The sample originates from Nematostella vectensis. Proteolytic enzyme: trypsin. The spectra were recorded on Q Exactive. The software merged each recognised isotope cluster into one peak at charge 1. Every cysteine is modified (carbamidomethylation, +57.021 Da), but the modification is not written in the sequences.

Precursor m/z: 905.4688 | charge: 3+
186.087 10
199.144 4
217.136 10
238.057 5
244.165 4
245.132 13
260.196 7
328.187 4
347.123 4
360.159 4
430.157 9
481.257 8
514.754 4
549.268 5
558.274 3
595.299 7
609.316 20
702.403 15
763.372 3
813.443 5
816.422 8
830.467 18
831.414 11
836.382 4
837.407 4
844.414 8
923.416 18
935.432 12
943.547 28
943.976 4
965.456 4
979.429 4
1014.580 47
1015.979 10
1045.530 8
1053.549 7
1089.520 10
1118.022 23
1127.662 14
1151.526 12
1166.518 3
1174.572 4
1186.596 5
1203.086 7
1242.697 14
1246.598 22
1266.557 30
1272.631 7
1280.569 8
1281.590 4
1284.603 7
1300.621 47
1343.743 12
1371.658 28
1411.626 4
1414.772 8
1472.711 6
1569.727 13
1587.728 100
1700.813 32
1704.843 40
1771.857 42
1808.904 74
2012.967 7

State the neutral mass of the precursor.
Mass (neutral) 2713.385 Da, computed as (m/z − 1.00728) × 3.

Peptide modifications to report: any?
Nope.

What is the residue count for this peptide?
Residues: 26.

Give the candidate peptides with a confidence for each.
IMVHQPHGGASGQATDIAIQAEEILK - secure

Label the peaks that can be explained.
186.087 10 GQ internal
199.144 4 n/a
217.136 10 a(2)
238.057 5 n/a
244.165 4 n/a
245.132 13 b(2)
260.196 7 y(2)
328.187 4 n/a
347.123 4 n/a
360.159 4 n/a
430.157 9 n/a
481.257 8 b(4)
514.754 4 b(10)^2+
549.268 5 b(11)-H2O^2+
558.274 3 b(11)^2+
595.299 7 n/a
609.316 20 b(5)
702.403 15 y(6)
763.372 3 n/a
813.443 5 y(7)-NH3
816.422 8 n/a
830.467 18 y(7)
831.414 11 n/a
836.382 4 n/a
837.407 4 n/a
844.414 8 n/a
923.416 18 n/a
935.432 12 n/a
943.547 28 y(8)
943.976 4 n/a
965.456 4 n/a
979.429 4 n/a
1014.580 47 y(9)
1015.979 10 n/a
1045.530 8 n/a
1053.549 7 y(21)^2+
1089.520 10 n/a
1118.022 23 n/a
1127.662 14 y(10)
1151.526 12 n/a
1166.518 3 n/a
1174.572 4 n/a
1186.596 5 n/a
1203.086 7 n/a
1242.697 14 y(11)
1246.598 22 n/a
1266.557 30 n/a
1272.631 7 a(13)
1280.569 8 n/a
1281.590 4 n/a
1284.603 7 n/a
1300.621 47 b(13)
1343.743 12 y(12)
1371.658 28 b(14)
1411.626 4 n/a
1414.772 8 y(13)
1472.711 6 b(15)
1569.727 13 b(16)-H2O
1587.728 100 b(16)
1700.813 32 b(17)
1704.843 40 n/a
1771.857 42 b(18)
1808.904 74 n/a
2012.967 7 b(20)

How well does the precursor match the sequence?
That is an error of -0.4 ppm, since the calculated m/z is 905.4692.

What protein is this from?
ATP-dependent Clp protease proteolytic subunit (NEMVEDRAFT_v1g192713, A7SRG8), residues 144 to 169.